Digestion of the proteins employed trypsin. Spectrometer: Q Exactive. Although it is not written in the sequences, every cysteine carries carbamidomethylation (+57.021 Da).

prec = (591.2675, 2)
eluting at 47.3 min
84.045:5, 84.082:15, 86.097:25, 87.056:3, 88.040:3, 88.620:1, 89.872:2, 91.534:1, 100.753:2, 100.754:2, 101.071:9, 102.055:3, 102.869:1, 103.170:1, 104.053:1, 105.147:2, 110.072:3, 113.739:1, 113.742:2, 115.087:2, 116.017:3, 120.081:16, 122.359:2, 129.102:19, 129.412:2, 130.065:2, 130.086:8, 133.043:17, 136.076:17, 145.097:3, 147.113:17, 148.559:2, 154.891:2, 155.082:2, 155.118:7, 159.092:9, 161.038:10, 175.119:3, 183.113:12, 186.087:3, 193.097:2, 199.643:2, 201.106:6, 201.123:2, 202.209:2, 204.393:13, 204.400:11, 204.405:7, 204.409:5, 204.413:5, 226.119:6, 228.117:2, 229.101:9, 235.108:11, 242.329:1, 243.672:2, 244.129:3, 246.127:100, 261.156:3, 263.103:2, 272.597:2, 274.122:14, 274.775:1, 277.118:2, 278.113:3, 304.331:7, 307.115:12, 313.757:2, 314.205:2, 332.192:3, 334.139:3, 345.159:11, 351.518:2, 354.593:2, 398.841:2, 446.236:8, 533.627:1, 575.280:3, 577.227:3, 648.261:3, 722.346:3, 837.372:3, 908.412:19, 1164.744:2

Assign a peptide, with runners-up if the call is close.
1. CLADFENANK (99%)

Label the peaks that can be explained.
a2 246.127, L/I immonium 86.097, y8 908.412, y1-H2O 129.102, y1 147.113, a1 133.043, F immonium 120.081, K-NH3 immonium 84.082, b2 274.122, internal-DF-CO 235.108, b3 345.159, y1-NH3 130.086, y4 446.236, E-H2O immonium 84.045, y2-NH3 244.129, y2 261.156, y7 837.372, N immonium 87.056, y3 332.192, y5 575.280, internal-NA 186.087, E immonium 102.055, D immonium 88.040, y6 722.346, internal-ADF 334.139, internal-FE 277.118, internal-DF 263.103

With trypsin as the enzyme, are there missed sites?
There are none.

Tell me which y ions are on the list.
y1, y2, y3, y4, y5, y6, y7 and y8.

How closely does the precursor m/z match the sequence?
m/z (calc) = 591.2664; error = +1.8 ppm.

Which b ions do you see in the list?
b2 and b3.